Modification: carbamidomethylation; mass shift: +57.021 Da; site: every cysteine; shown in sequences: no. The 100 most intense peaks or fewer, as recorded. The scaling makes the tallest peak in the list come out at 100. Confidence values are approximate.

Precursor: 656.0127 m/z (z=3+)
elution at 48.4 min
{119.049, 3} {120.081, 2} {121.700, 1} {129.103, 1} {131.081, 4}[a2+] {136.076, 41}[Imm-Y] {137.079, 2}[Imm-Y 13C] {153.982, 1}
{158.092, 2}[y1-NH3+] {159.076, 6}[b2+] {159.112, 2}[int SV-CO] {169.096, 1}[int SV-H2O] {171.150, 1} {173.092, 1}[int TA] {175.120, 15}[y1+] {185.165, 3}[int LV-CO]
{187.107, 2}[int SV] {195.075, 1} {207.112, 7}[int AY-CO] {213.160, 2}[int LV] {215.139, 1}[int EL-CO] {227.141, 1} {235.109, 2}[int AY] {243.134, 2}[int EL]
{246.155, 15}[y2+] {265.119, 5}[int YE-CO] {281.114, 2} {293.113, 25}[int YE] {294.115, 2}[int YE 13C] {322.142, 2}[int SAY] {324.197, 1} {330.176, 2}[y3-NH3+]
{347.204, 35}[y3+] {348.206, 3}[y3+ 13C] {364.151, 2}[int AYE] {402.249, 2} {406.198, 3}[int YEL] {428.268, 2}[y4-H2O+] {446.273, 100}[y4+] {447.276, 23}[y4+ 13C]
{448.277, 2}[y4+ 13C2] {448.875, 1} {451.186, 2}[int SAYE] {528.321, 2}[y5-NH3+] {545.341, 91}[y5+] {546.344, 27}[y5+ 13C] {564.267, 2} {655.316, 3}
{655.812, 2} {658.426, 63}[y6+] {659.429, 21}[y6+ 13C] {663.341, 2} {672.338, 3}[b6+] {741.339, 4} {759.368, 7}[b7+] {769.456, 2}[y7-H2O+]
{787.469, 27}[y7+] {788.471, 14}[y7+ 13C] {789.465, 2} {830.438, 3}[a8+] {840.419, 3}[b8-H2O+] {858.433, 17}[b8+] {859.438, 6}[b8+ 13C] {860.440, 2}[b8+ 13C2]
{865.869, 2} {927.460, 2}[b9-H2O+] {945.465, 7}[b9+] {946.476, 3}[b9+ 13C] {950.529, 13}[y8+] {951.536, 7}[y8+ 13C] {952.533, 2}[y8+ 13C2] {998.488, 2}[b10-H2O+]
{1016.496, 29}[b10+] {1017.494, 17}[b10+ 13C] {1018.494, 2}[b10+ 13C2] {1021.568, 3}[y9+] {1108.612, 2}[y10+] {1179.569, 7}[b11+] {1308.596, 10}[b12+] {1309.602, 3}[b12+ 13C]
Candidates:
1. SALDRESVSAYELVVTAR - firm
Modified residues: none
Molecular formula: C84H140N24O30

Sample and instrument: Sampled organism(s): Homo sapiens. The fragments were produced by HCD.